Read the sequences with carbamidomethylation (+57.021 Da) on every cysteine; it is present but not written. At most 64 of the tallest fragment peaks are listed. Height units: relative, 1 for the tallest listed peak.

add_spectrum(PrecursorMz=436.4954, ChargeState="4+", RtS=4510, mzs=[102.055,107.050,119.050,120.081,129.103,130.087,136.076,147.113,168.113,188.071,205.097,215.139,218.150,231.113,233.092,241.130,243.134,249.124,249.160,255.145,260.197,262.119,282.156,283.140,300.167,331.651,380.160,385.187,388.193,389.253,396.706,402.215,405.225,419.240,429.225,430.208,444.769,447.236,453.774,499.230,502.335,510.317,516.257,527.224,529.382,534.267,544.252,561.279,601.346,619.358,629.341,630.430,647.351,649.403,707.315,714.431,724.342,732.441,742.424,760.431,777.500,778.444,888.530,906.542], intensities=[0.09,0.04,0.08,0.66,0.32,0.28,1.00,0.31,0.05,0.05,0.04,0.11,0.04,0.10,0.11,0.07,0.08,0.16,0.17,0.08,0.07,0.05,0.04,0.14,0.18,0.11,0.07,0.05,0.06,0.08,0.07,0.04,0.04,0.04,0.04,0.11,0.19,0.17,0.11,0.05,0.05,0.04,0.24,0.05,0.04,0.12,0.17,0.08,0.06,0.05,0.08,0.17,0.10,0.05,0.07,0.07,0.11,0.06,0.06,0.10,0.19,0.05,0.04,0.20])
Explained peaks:
147.113: y(1)+
260.197: y(2)+
529.382: y(4)+
630.430: y(5)+
777.500: y(6)+
389.253: y(6)++
906.542: y(7)+
453.774: y(7)++
510.317: y(8)++
300.167: b(3)+
447.236: b(4)+
561.279: b(5)+
724.342: b(6)+
129.103: y(1)-H2O+
130.087: y(1)-NH3+
888.530: y(7)-H2O+
444.769: y(7)-H2O++
168.113: b(2)-H2O+
282.156: b(3)-H2O+
283.140: b(3)-NH3+
429.225: b(4)-H2O+
430.208: b(4)-NH3+
544.252: b(5)-NH3+
707.315: b(6)-NH3+
419.240: a(4)+
215.139: IE-CO internal
231.113: FT-H2O internal
243.134: IE internal
249.124: FT internal
262.119: NF internal
405.225: FTR internal
534.267: EFTR internal
102.055: immonium E
120.081: immonium F
136.076: immonium Y
Rank 1: KGNFNYIEFTRILK (0.99)
Chemical formula: C82H127N21O21
Calculated monoisotopic mass: 1741.9515 Da
Cleavages seen: 10 of 13
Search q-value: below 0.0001
Observed mass: 1741.952 Da
Order not fixed by the main ion series: K1-N3, R11-I12

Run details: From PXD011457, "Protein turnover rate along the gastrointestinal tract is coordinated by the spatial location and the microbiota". Biological source: Mus musculus. Sample conditions: fraction: SAX fraction pH 3. The digesting enzyme was trypsin. Peptide fragmentation: HCD.